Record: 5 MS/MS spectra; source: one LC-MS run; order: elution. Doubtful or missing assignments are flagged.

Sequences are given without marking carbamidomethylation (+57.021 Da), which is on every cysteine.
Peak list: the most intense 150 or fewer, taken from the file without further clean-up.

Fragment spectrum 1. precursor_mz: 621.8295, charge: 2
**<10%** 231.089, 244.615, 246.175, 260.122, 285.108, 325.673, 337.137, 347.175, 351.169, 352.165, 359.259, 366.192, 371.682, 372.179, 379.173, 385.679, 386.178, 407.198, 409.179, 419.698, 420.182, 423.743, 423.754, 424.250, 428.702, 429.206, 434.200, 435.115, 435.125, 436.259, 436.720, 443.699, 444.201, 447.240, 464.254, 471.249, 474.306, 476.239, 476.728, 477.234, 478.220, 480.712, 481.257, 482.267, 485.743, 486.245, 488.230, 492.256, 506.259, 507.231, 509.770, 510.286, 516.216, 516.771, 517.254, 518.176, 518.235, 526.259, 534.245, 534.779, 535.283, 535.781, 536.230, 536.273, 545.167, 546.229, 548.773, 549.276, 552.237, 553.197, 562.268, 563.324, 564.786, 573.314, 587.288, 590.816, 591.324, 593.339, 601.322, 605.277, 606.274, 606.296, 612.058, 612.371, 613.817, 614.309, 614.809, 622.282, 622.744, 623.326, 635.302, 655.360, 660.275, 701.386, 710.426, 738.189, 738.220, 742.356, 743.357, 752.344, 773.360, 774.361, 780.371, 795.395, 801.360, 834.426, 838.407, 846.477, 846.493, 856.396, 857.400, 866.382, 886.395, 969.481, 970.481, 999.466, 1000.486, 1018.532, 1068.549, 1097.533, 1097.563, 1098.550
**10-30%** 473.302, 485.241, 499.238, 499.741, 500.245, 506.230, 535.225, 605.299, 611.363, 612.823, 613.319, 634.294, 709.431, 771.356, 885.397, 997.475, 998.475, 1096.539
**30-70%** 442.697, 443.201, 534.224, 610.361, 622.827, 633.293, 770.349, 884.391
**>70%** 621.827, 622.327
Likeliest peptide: (-18.01)-ELGDHVHNLVK (0.75)
Peak labels:
mz,ion
246.175,y2
359.259,y3
385.679,b7 2+
386.178,b7 2+ iso1
409.179,int(GDHV)
423.743,y7 2+
442.697,b8 2+
443.201,b8 2+ iso1
443.699,b8 2+ iso2
444.201,b8 2+ iso3
464.254,int(VHNL)
473.302,y4
474.306,y4 iso1
481.257,y8 2+
488.230,int(HVHN)
499.238,b9 2+
499.741,b9 2+ iso1
500.245,b9 2+ iso2
506.230,a5
507.231,a5 iso1
509.770,y9 2+
516.216,b5-H2O
534.224,b5
535.225,b5 iso1
536.230,b5 iso2
548.773,b10 2+
549.276,b10 2+ iso1
593.339,y5-NH3
605.299,a6
610.361,y5
611.363,y5 iso1
612.371,y5 iso2
612.823,precursor-H2O 2+
613.319,precursor-NH3 2+
613.817,precursor-NH3 2+ iso1
621.827,precursor 2+
622.327,precursor 2+ iso1
622.827,precursor 2+ iso2
623.326,precursor 2+ iso3
633.293,b6
634.294,b6 iso1
635.302,b6 iso2
709.431,y6
742.356,a7
743.357,a7 iso1
752.344,b7-H2O
770.349,b7
771.356,b7 iso1
846.493,y7
856.396,a8
857.400,a8 iso1
866.382,b8-H2O
884.391,b8
885.397,b8 iso1
886.395,b8 iso2
969.481,a9
970.481,a9 iso1
997.475,b9
998.475,b9 iso1
1018.532,y9
1068.549,a10
1096.539,b10
1097.533,b10 iso1

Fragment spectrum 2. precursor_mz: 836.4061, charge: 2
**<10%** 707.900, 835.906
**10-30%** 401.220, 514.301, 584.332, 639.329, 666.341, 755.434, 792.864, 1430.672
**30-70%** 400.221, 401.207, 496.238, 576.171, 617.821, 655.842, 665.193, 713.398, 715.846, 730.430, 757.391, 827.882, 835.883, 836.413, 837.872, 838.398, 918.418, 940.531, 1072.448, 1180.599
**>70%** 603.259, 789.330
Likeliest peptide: IQTVAAK(+43.01)QGESDPER (0.40)
Peak labels:
mz,ion
401.207,y3
584.332,b6
603.259,y5
715.846,y13 2+
755.434,b7
789.330,y7
827.882,precursor-NH3 2+
836.413,precursor 2+
940.531,b9
1430.672,y13

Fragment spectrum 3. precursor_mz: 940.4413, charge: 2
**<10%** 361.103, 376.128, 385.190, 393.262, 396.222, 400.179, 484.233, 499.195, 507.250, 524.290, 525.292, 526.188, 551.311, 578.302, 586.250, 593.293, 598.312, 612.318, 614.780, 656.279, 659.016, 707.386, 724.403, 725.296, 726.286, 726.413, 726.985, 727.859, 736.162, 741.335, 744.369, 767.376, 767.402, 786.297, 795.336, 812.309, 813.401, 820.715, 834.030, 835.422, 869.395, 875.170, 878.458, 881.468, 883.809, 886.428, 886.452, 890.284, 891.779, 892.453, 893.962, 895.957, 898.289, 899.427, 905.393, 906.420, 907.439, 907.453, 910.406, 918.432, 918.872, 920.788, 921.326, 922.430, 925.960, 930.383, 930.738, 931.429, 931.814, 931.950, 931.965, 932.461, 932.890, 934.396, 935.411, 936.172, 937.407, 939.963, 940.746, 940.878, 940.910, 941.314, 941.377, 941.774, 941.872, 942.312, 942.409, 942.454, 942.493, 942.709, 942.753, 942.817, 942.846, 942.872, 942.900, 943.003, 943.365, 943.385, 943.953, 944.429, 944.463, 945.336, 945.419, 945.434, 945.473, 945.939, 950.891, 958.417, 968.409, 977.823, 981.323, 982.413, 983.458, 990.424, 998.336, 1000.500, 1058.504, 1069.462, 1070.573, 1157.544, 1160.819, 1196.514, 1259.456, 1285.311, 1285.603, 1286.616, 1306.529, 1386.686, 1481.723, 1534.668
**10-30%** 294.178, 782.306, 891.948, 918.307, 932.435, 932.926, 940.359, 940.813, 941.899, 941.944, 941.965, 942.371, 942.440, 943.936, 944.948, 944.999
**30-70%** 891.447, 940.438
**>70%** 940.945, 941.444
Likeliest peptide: IGPQQSISTSVGPSAS(+79.97)QR (0.45); or IGPQQSISTSVGPS(+79.97)ASQR (0.25)
Same sequence; the site is what is uncertain.
Peak labels (first sequence):
mz,ion
396.222,b4
507.250,b5-NH3
524.290,b5
593.293,b6-H2O
707.386,b7-NH3
724.403,b7
725.296,y6
782.306,y7
891.447,precursor-H3PO4 2+
891.948,precursor-H3PO4 2+ iso1
892.453,precursor-H3PO4 2+ iso2
931.429,precursor-H2O 2+
931.950,precursor-NH3 2+
968.409,y9
1058.504,y11-H3PO4
1069.462,y10
1386.686,y14-H3PO4

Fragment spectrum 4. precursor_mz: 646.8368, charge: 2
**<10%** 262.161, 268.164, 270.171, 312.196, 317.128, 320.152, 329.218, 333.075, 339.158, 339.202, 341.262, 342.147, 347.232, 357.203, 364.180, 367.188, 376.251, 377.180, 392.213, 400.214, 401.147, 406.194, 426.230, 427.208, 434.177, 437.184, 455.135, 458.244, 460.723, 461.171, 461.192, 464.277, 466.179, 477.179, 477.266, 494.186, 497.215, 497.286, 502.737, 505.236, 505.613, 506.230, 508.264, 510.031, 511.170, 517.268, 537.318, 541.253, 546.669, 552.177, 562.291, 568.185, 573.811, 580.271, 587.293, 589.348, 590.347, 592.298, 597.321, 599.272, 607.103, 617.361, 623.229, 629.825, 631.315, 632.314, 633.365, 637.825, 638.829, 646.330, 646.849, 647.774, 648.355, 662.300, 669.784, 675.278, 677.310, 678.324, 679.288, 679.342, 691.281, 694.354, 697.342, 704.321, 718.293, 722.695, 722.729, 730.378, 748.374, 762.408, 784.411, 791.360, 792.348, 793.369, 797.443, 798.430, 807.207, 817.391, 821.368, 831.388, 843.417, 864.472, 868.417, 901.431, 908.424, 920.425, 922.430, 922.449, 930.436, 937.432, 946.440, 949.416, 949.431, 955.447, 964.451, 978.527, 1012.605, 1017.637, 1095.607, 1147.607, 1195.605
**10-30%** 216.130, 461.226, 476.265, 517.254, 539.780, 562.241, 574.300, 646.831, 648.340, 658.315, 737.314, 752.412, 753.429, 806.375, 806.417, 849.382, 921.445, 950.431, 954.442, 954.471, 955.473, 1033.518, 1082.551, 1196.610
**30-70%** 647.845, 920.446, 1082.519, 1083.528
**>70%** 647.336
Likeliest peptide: PLGASDYLELSK (0.90)
PTMs: none; Theoretical neutral mass: 1291.6660 Da; Intensity explained: 15%; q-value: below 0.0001
Peak labels:
mz,ion
216.130,y2-H2O
268.164,b3
329.218,y3-H2O
339.202,b4
347.232,y3
426.230,b5
476.265,y4
477.266,y4 iso1
541.253,b6
589.348,y5
637.825,precursor-H2O 2+
646.831,precursor 2+
704.321,b7
752.412,y6
817.391,b8
937.432,y8-NH3
946.440,b9
954.471,y8
955.473,y8 iso1
1082.551,y10
1195.605,y11
1196.610,y11 iso1

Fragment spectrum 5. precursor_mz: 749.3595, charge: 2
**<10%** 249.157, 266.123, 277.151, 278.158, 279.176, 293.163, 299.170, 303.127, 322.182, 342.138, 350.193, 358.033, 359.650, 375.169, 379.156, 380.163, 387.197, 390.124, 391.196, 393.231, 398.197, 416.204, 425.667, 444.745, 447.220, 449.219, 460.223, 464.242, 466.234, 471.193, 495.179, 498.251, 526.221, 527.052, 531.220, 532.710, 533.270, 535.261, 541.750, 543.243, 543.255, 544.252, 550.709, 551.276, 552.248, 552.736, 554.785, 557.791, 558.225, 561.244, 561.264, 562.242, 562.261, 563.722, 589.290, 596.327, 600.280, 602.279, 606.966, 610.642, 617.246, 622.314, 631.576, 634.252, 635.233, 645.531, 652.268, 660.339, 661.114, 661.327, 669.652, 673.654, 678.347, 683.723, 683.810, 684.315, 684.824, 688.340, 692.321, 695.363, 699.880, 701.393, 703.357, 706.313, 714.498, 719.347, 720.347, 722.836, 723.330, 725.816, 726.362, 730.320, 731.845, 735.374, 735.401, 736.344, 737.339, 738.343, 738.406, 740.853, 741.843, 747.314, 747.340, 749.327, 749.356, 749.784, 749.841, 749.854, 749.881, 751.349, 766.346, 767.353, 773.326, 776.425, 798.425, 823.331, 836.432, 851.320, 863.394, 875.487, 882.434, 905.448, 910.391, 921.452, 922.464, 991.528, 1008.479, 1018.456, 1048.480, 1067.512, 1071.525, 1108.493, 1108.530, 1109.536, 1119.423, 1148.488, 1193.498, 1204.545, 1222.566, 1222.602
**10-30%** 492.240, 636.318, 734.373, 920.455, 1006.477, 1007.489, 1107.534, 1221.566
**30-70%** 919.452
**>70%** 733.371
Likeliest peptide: LYNTSWPWQFR (0.99)
PTMs: none; Theoretical neutral mass: 1496.7201 Da; Intensity explained: 49%; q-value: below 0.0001
Peak labels:
mz,ion
249.157,a2
277.151,b2
303.127,int(NTS)
322.182,y2
379.156,int(YNT)
391.196,b3
460.223,y6 2+
464.242,a4
492.240,b4
561.264,b5-H2O
562.242,b5-NH3
602.279,y9-H2O 2+
636.318,y4
683.810,y10-H2O 2+
684.315,y10-H2O 2+ iso1
733.371,y5
734.373,y5 iso1
735.374,y5 iso2
740.853,precursor-NH3 2+
747.340,b6-H2O
749.356,precursor 2+
749.854,precursor 2+ iso1
919.452,y6
920.455,y6 iso1
921.452,y6 iso2
1006.477,y7
1007.489,y7 iso1
1048.480,b8
1107.534,y8
1108.530,y8 iso1
1204.545,y9-NH3
1221.566,y9
1222.566,y9 iso1

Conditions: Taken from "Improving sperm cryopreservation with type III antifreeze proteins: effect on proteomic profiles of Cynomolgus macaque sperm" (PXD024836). Sample details: organism: Macaca fascicularis; material: sperm. Proteins were cut into peptides with trypsin. Acquisition instrument: timsTOF Pro.